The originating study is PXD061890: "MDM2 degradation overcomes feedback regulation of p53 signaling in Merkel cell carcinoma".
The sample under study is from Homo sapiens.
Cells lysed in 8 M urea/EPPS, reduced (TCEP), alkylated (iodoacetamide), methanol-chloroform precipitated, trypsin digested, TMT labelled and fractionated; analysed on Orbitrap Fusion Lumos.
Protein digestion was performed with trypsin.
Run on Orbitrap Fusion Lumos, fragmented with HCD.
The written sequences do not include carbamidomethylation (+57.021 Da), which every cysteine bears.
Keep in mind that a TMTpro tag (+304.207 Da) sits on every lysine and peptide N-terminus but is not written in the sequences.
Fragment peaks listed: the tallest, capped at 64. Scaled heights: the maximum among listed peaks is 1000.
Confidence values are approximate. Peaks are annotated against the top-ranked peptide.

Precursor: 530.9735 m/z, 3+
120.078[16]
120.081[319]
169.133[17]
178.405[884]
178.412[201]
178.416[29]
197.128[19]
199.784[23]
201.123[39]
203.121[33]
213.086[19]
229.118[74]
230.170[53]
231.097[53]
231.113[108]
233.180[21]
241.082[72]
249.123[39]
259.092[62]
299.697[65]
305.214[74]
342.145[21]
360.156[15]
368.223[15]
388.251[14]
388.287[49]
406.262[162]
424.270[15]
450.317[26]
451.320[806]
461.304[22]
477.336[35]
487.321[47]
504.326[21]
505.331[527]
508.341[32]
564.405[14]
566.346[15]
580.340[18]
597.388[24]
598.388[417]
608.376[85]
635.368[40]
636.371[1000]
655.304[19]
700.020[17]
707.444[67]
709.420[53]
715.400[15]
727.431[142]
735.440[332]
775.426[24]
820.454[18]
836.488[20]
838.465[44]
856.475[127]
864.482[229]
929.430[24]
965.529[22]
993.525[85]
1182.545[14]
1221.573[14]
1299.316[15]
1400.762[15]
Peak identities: 636.371 b3, 451.320 y1, 505.331 b2, 598.388 y2, 735.440 b4, 120.081 imm. F, 864.482 b5, 406.262 b1, 727.431 y3, 856.475 y4, 993.525 b6, 608.376 a3, 229.118 internal-VE, 305.214 cleaved tag, 241.082 internal-EE-H2O, 707.444 a4, 299.697 y2++, 259.092 internal-EE, 709.420 y3-H2O, 231.097 internal-EE-CO, 487.321 b2-H2O, 838.465 y4-H2O, 201.123 internal-VE-CO, 477.336 a2, 965.529 a6, 342.145 internal-MVE-H2O, 836.488 a5, 360.156 internal-MVE
Match: TVMVEEFK (prob. 99%)
Molecular formula: C60[13C]14H121N11[15N]4O20S; Calculated monoisotopic mass: 1589.8984 Da; Mass error: +0.2 ppm; Share of listed intensity explained: 72%; Species: Homo sapiens; Measured neutral mass: 1589.899 Da